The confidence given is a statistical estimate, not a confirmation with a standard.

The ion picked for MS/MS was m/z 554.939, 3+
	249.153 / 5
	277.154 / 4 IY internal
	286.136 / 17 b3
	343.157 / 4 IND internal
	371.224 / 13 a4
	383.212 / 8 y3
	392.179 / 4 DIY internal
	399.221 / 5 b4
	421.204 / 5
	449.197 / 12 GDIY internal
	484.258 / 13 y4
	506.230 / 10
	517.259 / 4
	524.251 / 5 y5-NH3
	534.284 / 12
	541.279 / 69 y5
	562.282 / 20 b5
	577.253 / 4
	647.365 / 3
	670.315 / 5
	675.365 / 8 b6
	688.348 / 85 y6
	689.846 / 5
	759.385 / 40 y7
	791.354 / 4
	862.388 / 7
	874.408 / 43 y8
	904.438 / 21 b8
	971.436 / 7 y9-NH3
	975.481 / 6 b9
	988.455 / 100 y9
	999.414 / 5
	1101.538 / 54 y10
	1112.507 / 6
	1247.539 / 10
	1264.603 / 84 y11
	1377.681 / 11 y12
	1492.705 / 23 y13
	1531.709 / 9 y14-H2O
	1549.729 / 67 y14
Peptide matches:
- LGDIYINDAFGTAHR - firm, 99%
Calculated monoisotopic mass: 1661.8162 Da | Intensity explained: 90% | Backbone bonds with an ion: 12 of 14 | Protein match: Phosphoglycerate kinase (PDIGIT_LOCUS637, A0A9W4U2F6) | Protein positions: 157-171 | Organism: Periconia digitata | Measured neutral mass: 1661.795 Da | Stretches of unproven order: A13-R15

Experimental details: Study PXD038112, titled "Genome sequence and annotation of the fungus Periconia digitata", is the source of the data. The sample originates from Periconia digitata. Conditions of this sample: strain: Y3 (CNCM I-4278); material: mycelium. Proteins were digested with trypsin. Tandem mass spectra were obtained on timsTOF Pro.